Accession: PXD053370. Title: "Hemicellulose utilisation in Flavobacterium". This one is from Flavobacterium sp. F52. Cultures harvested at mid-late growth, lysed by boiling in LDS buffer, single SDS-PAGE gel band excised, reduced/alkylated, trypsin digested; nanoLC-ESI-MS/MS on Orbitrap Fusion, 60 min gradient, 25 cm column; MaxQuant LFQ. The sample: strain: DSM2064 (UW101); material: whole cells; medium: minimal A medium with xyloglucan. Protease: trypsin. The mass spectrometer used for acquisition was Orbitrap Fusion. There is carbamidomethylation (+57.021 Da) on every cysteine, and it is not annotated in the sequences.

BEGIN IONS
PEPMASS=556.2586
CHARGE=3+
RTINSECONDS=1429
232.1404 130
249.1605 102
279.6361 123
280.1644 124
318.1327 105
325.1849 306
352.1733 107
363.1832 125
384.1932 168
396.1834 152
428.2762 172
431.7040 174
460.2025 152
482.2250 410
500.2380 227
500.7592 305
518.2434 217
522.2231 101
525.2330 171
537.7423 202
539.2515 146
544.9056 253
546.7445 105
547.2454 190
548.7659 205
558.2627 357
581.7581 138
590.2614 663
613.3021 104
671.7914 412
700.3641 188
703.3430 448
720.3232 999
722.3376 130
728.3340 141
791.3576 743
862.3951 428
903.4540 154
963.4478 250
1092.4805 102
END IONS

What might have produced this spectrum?
NPIYSETAAYGHMGR
Estimated confidence: 99%
Competing matches: nothing close

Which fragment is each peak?
* 232.1404 = y2+
* 363.1832 = y3+
* 500.2380 = y4+
* 720.3232 = y6+
* 791.3576 = y7+
* 396.1834 = y7++
* 862.3951 = y8+
* 431.7040 = y8++
* 963.4478 = y9+
* 482.2250 = y9++
* 1092.4805 = y10+
* 546.7445 = y10++
* 590.2614 = y11++
* 671.7914 = y12++
* 728.3340 = y13++
* 518.2434 = y14+++
* 325.1849 = b3+
* 537.7423 = y10-H2O++